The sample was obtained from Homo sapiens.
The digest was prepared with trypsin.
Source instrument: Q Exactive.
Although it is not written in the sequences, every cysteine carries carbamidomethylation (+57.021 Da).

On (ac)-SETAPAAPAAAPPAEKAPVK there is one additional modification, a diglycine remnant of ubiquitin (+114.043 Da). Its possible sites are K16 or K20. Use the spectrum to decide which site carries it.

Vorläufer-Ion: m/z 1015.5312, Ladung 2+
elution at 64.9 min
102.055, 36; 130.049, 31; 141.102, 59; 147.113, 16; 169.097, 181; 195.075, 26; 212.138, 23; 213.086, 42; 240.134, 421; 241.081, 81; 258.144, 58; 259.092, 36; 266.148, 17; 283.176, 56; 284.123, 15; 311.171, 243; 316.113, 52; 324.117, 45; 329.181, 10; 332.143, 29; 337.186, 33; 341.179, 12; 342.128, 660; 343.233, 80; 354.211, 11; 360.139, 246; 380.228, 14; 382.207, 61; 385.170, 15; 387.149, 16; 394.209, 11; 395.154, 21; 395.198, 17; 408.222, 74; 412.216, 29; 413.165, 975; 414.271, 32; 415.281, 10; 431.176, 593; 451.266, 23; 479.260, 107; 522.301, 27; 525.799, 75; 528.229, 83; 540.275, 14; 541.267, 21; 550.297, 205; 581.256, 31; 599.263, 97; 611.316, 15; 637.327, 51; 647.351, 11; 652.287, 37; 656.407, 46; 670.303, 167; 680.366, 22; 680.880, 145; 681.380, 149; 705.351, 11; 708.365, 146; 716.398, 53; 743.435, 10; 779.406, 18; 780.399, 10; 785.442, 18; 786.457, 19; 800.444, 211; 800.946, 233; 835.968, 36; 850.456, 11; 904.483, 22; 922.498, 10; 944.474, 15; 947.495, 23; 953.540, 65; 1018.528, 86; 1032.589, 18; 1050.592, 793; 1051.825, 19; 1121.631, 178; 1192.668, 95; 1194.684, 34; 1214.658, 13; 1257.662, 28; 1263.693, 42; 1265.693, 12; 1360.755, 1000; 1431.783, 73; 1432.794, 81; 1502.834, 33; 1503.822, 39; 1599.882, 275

K16 fits y1 at 147.113, y3 at 343.233 and y4 at 414.271; the alternative, K20, fails to. K16 carries the modification: (ac)-SETAPAAPAAAPPAEK(gg)APVK.

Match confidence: near certain, 99%
Fragment assignments:
y1: 147.11
y3: 343.23
y4: 414.27
y5: 656.41
y6: 785.44
y8: 953.54
y9: 1050.59
y10: 1121.63
y11: 1192.67
y12: 1263.69
y13: 1360.76
y13 2+: 680.88
y14: 1431.78
y14 2+: 716.40
y15: 1502.83
y16: 1599.88
y16 2+: 800.44
y17 2+: 835.97
b1: 130.05
b2: 259.09
b3: 360.14
b4: 431.18
b5: 528.23
b6: 599.26
b7: 670.30
y9-H2O: 1032.59
b2-H2O: 241.08
b3-H2O: 342.13
b4-H2O: 413.17
b6-H2O: 581.26
b7-H2O: 652.29
a1: 102.06
a3: 332.14
int AP-CO: 141.10
int AP: 169.10
int APA: 240.13
int APP: 266.15
int APAA: 311.17
int PAAP: 337.19
int TAPA: 341.18
int PAAPA: 408.22
int PAAPAA: 479.26
int PAEK(gg): 540.28
int PAEK(gg)A: 611.32
int PPAEK(gg): 637.33
int PPAEK(gg)A: 708.37
y13 2+ 13C: 681.38
y16 2+ 13C: 800.95
y14 13C: 1432.79